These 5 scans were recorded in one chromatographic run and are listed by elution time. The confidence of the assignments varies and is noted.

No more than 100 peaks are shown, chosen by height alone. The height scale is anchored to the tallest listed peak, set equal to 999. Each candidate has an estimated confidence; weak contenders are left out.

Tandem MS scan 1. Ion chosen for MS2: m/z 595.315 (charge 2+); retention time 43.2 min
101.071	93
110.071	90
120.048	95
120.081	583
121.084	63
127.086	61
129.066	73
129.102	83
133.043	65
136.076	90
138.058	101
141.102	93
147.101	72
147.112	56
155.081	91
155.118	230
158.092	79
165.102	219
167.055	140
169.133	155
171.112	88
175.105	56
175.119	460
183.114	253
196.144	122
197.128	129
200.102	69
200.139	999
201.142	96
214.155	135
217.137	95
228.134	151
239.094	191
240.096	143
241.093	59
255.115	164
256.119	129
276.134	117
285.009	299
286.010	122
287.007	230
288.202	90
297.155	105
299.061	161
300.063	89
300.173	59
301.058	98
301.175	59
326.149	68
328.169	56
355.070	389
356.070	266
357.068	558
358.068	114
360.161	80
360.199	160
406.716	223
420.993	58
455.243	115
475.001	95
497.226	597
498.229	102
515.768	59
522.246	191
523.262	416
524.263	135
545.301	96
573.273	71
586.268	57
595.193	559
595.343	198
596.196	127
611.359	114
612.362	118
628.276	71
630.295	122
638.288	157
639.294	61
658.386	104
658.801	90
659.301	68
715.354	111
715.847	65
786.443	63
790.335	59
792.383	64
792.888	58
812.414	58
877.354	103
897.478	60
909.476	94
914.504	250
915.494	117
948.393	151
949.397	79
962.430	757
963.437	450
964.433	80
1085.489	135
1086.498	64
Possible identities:
1. FQQQLQELR	80%
Ion assignments: F immonium 120.081, y1 175.119, y7 914.504, b2 276.134, y5 658.386, y4 545.301, Q immonium 101.071, y2 288.202, y1-NH3 158.092, y6 786.443, F immonium isotope 121.084, y7-NH3 897.478

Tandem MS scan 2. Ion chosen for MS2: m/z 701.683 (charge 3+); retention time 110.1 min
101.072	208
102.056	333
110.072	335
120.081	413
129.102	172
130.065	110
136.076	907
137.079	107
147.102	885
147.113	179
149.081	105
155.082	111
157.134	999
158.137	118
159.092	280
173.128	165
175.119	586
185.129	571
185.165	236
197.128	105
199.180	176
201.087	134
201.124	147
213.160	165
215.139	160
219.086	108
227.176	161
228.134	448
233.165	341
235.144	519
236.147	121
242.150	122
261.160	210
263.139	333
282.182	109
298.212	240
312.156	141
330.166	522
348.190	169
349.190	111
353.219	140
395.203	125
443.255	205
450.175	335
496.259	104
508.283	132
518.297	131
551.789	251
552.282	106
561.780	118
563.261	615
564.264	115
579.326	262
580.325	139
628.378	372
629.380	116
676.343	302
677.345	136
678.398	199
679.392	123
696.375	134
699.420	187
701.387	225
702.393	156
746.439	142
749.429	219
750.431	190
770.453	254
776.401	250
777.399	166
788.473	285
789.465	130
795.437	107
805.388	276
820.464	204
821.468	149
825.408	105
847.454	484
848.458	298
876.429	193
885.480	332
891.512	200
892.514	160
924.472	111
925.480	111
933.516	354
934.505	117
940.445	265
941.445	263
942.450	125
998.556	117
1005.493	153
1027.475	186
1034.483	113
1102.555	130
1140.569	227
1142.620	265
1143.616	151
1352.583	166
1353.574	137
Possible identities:
1. AIILTTHSMEEAEILC[+57.0215]DR selected as M+1	99%
Calculated mass: 2101.0184 Da
Backbone bonds with an ion: 9 of 17
Ion assignments: a2 157.134, y4 563.261, y1 175.119, b2 185.129, y5-NH3++ 330.166, H immonium 110.072, y3 450.175, E immonium 102.056, y5 676.343, y6 805.388, b3 298.212, y7 876.429, y11 1352.583, y5 isotope 677.345, a2 isotope 158.137, y4 isotope 564.264

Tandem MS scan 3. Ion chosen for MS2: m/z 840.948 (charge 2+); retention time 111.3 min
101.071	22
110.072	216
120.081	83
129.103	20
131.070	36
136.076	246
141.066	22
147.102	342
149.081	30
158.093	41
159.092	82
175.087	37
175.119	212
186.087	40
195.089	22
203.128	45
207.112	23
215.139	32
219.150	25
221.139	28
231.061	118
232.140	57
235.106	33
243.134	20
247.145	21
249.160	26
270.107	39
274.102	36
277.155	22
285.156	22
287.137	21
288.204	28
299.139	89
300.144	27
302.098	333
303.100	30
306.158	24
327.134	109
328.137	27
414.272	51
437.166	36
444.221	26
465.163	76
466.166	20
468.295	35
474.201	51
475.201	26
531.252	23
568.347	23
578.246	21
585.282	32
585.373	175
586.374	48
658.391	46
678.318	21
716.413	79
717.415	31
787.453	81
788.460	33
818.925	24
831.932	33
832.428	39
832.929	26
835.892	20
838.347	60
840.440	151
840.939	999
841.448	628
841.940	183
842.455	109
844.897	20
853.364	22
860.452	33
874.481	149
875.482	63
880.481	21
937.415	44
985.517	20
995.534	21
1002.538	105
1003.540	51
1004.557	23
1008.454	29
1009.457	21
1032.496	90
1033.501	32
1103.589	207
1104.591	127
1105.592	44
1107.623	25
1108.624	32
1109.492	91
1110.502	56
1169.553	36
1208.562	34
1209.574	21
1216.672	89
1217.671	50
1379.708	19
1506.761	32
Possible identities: unassigned

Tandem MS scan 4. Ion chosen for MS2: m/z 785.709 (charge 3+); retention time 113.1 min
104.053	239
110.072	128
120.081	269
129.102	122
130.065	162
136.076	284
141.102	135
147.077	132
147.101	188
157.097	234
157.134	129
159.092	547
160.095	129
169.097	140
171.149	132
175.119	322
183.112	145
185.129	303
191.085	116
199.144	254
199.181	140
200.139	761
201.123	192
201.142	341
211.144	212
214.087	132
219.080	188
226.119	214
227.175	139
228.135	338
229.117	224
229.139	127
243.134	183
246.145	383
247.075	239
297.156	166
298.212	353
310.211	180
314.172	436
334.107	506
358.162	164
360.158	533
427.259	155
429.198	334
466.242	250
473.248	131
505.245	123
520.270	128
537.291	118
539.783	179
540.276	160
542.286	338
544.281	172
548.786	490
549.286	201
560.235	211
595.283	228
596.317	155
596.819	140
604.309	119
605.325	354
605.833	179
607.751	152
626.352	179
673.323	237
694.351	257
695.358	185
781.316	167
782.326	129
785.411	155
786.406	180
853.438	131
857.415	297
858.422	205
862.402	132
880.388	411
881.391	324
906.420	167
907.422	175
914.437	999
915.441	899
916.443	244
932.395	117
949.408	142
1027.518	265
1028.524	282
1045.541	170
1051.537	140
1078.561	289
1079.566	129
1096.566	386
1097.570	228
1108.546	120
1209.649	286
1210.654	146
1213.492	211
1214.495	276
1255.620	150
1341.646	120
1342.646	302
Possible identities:
1. AAGSHANDGVSMDLLGYVEYQR selected as M+2	90%
Calculated mass: 2352.0805 Da
Backbone bonds with an ion: 11 of 21
Ion assignments: y7 914.437, y7 isotope 915.441, int(MDL) 360.158, int(SMD) 334.107, b10 880.388, b10 isotope 881.391, y1 175.119, y6 857.415, Y immonium 136.076, y8 isotope 1028.524, b13 isotope 1214.495, y8 1027.518, y5 694.351, y3 466.242, y7 2nd isotope 916.443, M immonium 104.053, y4 595.283, b13 1213.492, y6 isotope 858.422, y5 isotope 695.358, b9 781.316, y10 1255.620, b11-H2O 949.408, b9 isotope 782.326, H immonium 110.072

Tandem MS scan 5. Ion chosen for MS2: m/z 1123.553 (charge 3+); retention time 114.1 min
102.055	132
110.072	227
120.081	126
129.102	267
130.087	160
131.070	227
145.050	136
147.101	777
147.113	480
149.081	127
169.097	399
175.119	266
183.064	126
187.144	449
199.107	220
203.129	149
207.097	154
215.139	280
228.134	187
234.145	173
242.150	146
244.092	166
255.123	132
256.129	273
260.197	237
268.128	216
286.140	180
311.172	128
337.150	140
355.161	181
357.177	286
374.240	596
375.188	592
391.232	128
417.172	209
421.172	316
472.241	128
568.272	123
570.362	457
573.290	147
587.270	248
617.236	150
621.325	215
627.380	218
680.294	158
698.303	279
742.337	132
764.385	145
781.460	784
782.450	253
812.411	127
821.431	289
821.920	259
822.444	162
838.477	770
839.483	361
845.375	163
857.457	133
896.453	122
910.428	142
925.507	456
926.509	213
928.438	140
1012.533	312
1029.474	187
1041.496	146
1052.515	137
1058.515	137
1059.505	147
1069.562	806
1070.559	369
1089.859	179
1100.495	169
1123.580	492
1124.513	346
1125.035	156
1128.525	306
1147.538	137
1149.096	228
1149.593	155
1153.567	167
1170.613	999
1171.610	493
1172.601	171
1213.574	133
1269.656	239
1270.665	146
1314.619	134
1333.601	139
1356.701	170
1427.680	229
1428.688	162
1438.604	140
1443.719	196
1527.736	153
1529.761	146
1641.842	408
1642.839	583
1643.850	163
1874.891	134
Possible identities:
1. TLENEGAFTLSM[+15.9949]GSSNAPTSSVTGSSGPGGPVNLK selected as M+1	85%
Calculated mass: 3366.5885 Da
Backbone bonds with an ion: 16 of 34
Ion assignments: y13 1170.613, y12 1069.562, y8 781.460, y9 838.477, y3 374.240, int(TSSV) 375.188, y18 isotope 1642.839, y13 isotope 1171.610, y1 147.113, y5 570.362, y10 925.507, a2 187.144, y18 1641.842, int(AP) 169.097, y12 isotope 1070.559, y9 isotope 839.483, y11 1012.533, y18++ 821.431, int(LEN) 357.177, b2 215.139, b7-NH3 698.303, y1-H2O 129.102, b5 587.270, y2 260.197, int(PT) 199.107, y6 627.380, int(PTS-H2O) 268.128, y10 isotope 926.509, y16 1443.719, int(NL) 228.134, int(PTS) 286.140, y15 1356.701, y13-NH3 1153.567, int(EN) 244.092, b8-NH3 845.375, y18 2nd isotope 1643.850, y1-NH3 130.087, b10-NH3 1059.505, int(PTSSVT) 573.290, y17-NH3++ 764.385, b10-H2O 1058.515, E immonium 102.055, int(PTSSV) 472.241, y8++ 391.232, int(PVN) 311.172, y18-H2O++ 812.411, F immonium 120.081

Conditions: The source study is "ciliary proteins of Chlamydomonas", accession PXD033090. In terms of species, the sample is from Chlamydomonas reinhardtii. Proteins were proteolysed with trypsin. Recorded with HCD fragmentation (instrument: Q Exactive HF).